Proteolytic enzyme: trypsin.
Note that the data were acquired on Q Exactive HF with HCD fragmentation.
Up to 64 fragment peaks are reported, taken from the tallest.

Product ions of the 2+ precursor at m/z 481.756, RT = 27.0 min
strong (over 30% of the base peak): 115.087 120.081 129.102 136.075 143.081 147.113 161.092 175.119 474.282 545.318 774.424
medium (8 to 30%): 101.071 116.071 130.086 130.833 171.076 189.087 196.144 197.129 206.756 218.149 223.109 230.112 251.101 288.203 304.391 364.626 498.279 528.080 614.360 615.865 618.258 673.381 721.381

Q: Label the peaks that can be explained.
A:
- y1, 175.119
- y2, 288.203
- y3, 474.282
- y4, 545.318
- y5, 673.381
- y6, 774.424
- b2, 189.087
- b2-H2O, 171.076
- a2, 161.092
- Q immonium, 101.071

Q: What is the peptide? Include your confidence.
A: TSTQAWLR
Confidence in the match: almost certain

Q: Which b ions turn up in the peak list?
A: b2.

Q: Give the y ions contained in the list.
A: y1, y2, y3, y4, y5 and y6.